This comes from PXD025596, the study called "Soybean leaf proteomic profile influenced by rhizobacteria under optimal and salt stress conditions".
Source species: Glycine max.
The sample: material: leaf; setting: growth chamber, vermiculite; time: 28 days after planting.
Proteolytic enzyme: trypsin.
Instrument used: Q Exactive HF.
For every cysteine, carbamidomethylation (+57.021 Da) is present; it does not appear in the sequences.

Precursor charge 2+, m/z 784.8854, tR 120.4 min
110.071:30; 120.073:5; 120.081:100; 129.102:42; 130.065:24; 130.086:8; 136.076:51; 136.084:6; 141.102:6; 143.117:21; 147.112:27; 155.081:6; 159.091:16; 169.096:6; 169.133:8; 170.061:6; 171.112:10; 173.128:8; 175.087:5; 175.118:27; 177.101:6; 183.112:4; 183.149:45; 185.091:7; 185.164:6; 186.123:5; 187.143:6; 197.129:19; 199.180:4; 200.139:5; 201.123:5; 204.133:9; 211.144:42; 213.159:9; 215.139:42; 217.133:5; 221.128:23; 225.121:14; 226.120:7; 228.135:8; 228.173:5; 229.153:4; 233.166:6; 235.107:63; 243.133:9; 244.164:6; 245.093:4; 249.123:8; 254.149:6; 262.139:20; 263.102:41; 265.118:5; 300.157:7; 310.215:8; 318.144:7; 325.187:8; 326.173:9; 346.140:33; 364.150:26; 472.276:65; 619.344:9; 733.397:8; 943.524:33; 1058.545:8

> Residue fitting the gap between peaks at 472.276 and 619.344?
The gap equals 147.068 and corresponds to phenylalanine (F), which has a residue mass of 147.068.

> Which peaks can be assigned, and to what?
147.112	y1+ +K
262.139	y2+ +D
472.276	y4+ +PL
619.344	y5+ +F
943.524	y8+ +PIN
1058.545	y9+ +D
263.102	b2+ +DF
364.150	b3+ +T
129.102	y1-H2O+
130.086	y1-NH3+
245.093	b2-H2O+
346.140	b3-H2O+
235.107	a2+
183.149	PI-CO internal
200.139	IN-CO internal
211.144	PI internal
221.128	FT-CO internal
228.135	IN internal
249.123	FT internal
325.187	PIN internal
326.173	DPI internal
120.081	immonium F

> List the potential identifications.
DFTFDPINFPLDK
Match confidence: firm, 99%
Competing matches: none in contention

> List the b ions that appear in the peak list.
b2 and b3.

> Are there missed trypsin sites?
No.

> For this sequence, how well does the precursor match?
The theoretical value, m/z 784.8852, yields a relative error of +0.2 ppm.